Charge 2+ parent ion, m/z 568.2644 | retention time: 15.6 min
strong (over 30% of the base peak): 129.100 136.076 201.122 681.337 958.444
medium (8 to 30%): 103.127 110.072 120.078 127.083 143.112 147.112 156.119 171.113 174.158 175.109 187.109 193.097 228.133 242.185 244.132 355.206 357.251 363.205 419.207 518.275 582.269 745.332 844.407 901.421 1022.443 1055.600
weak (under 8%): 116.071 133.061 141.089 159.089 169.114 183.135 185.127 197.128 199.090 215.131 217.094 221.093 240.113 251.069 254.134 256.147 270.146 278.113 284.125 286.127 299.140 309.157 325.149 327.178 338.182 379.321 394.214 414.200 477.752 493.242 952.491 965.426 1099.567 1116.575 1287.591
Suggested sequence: LGGYYYPM[Oxidation]R
Conf.: 0.85
Close rivals: LGGYYYP[Oxidation]MR [0.10]
Modifications: oxidation on M8
Elemental formula: C53H74N12O14S
Calculated mass: 1134.5168 Da
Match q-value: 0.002
Measured neutral mass: 1134.514 Da
Stretches of unproven order: P7-R9
Peak annotations (first sequence): [(136.076, "imm(Y)"), (171.113, "b2+"), (228.133, "b3+"), (278.113, "internal GGY"), (419.207, "y3+"), (518.275, "y4-CH4SO+"), (582.269, "y4+"), (681.337, "y5-CH4SO+"), (745.332, "y5+"), (901.421, "y7-CH4SO+"), (958.444, "y8-CH4SO+"), (965.426, "y7+"), (1022.443, "y8+")]

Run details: Digestion of the proteins employed trypsin.